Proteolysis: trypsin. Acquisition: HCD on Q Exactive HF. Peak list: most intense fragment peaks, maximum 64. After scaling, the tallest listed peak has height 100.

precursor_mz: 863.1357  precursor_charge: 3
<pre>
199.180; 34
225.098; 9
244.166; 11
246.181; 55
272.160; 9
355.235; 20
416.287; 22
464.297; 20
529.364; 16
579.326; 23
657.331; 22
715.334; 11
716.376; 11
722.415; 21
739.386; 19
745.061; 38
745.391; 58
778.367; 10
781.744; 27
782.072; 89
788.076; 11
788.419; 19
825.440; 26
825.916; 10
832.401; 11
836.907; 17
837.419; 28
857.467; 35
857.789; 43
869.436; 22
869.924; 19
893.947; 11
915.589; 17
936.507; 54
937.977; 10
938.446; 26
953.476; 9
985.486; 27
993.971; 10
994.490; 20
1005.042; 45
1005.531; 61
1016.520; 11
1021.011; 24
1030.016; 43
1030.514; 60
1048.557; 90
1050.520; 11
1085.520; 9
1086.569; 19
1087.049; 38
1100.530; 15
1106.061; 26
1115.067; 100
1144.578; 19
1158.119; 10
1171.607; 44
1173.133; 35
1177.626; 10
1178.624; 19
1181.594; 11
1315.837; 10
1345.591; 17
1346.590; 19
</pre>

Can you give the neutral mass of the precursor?
2586.385 Da, found by subtracting 1.00728 from the m/z and multiplying the difference by 3.

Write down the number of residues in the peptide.
A total of 23 residues.

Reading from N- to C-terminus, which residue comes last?
Lysine, i.e. K.

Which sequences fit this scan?
ILQHSHGIEEERQDLTTALGLVK, 99%

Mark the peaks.
199.180 a2, 225.098 int(HS), 246.181 y2, 355.235 b3, 416.287 y4, 579.326 b5, 716.376 b6, 722.415 y13++, 745.061 y20+++, 745.391 y20+++ 13C, 825.440 y22+++, 836.907 b14++, 857.467 parent-NH3+++, 915.589 y9, 936.507 y17++, 985.486 b17-H2O++, 994.490 b17++, 1005.042 y18++, 1021.011 b18-H2O++, 1030.016 b18++, 1030.514 b18++ 13C, 1048.557 y19++, 1086.569 b19++, 1106.061 b20-H2O++, 1115.067 b20++, 1144.578 b10, 1171.607 b21++